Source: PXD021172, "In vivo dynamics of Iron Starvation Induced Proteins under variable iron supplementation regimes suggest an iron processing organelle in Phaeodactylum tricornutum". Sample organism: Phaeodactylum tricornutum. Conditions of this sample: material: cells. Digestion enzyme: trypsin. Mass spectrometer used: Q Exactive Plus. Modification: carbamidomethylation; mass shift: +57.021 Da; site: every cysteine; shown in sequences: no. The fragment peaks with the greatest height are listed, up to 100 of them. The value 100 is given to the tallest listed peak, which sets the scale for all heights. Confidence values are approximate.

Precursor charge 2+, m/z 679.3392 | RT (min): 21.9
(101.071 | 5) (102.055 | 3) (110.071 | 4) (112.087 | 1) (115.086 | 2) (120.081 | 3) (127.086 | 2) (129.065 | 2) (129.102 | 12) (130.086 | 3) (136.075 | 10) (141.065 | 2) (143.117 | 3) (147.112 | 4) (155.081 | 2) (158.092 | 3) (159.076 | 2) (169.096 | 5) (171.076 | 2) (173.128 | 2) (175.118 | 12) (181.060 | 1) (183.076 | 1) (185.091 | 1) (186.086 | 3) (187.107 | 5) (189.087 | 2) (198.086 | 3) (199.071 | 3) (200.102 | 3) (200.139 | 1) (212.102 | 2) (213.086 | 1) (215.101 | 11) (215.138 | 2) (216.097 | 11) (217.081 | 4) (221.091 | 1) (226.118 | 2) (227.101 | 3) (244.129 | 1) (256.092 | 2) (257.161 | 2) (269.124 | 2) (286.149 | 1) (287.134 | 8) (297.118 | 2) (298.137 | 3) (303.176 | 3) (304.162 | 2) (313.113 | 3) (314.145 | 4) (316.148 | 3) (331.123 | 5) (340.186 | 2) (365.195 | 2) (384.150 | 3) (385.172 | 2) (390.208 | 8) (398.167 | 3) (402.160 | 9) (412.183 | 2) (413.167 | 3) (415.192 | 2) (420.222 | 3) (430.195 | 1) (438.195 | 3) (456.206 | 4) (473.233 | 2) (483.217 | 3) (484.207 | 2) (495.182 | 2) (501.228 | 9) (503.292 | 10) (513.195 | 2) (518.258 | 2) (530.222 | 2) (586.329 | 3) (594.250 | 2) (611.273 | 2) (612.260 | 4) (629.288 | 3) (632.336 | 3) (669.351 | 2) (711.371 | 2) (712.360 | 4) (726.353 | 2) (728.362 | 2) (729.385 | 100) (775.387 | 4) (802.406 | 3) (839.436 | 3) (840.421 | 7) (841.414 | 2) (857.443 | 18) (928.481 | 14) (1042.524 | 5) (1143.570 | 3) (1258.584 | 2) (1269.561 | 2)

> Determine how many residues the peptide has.
12 amino acid residues.

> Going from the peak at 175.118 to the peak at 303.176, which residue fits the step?
Gap: 128.058 | Match: glutamine (Q) | Residue mass: 128.059

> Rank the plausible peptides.
VDTNAQPELSQR, 0.99

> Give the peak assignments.
Imm-Q = 101.07; Imm-E = 102.06; Imm-R-17 = 112.09; y1-17 = 158.09; y1 = 175.12; int. NA = 186.09; a2 = 187.11; int. DT-28 = 189.09; int. TN-18 = 198.09; int. DT-18 = 199.07; int. AQ = 200.10; b2 = 215.10; int. TN = 216.10; int. DT = 217.08; int. QP = 226.12; int. PE = 227.10; int. TNA-18 = 269.12; y2-17 = 286.15; int. TNA = 287.13; b3-18 = 298.14; y2 = 303.18; int. DTN-18 = 313.11; int. NAQ = 314.15; b3 = 316.15; int. DTN = 331.12; int. PEL = 340.19; y6^2 = 365.20; y3 = 390.21; int. DTNA = 402.16; b4-18 = 412.18; b4-17 = 413.17; int. TNAQ = 415.19; y7-18^2 = 420.22; b4 = 430.20; a5 = 473.23; b5-18 = 483.22; b5 = 501.23; y4 = 503.29; b6-18 = 611.27; b6-17 = 612.26; b6 = 629.29; y5 = 632.34; y6-18 = 711.37; y6-17 = 712.36; y6 = 729.39; y7-18 = 839.44; y7-17 = 840.42; y7 = 857.44; y8 = 928.48; y9 = 1042.52; y10 = 1143.57

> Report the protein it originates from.
Thioredoxin domain-containing protein (PHATRDRAFT_56519, B7G445), residues 116 to 127.

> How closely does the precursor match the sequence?
By calculation the m/z is 679.3390, which means an error of +0.4 ppm.